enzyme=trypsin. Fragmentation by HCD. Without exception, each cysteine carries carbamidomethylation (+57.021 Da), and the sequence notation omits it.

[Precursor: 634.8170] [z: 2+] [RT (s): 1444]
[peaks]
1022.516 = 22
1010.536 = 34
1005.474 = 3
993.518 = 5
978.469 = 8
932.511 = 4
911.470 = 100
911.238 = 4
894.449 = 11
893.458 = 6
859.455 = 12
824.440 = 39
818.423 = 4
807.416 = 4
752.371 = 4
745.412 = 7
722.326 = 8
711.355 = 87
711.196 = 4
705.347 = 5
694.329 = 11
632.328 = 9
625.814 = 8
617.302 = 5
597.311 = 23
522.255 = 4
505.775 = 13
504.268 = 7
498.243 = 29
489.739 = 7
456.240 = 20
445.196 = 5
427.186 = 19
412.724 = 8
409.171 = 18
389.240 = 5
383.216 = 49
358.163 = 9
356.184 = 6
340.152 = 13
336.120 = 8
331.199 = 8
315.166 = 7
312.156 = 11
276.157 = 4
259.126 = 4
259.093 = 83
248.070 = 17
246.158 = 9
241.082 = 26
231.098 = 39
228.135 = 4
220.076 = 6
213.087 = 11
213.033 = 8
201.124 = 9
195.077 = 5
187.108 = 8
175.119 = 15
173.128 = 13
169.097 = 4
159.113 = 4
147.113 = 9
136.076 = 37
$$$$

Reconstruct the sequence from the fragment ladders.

Given a precursor m/z of 634.8170 and a charge of 2+, the neutral mass equals 1267.619 Da.

Reading the y ions from the C-terminus, with water plus a proton (19.018) as the start:
y1 175.119: +156.101 = R
y2 246.158: +71.039 = A
y3 383.216: +137.058 = H
y4 498.243: +115.027 = D
y5 597.311: +99.068 = V
y6 711.355: +114.044 = N
y7 824.440: +113.085 = L/I
y8 911.470: +87.030 = S
y9 1010.536: +99.066 = V
What is left from the last y ion to MH+: 258.09 = possibly E + E

b ions in order from the N-terminus, measured from a proton (1.007):
b2 259.093: +258.086 = possibly E + E
b3 358.163: +99.070 = V
b4 445.196: +87.033 = S

Together the steps give {258.086}VSLNVDHAR, with each open stretch written as its mass. Leu and Ile weigh the same, so both are written L.

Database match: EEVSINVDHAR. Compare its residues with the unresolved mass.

EE weighs 258.085, for the gap of 258.086.
Whole peptide: calculated 1267.616 Da, measured 1267.619.

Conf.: 99%
Annotation:
175.119	y1
246.158	y2
383.216	y3
498.243	y4
597.311	y5
711.355	y6
356.184	y6²⁺
824.440	y7
412.724	y7²⁺
911.470	y8
456.240	y8²⁺
1010.536	y9
505.775	y9²⁺
259.093	b2
358.163	b3
445.196	b4
694.329	y6-NH3
807.416	y7-NH3
893.458	y8-H2O
894.449	y8-NH3
993.518	y9-NH3
241.082	b2-H2O
340.152	b3-H2O
427.186	b4-H2O
1005.474	b9-H2O
231.098	a2
625.814	prec-H2O²⁺
159.113	internal VS-CO
169.097	internal VS-H2O
173.128	internal SI-CO
187.108	internal VS
201.124	internal SI
228.135	internal IN
315.166	internal SIN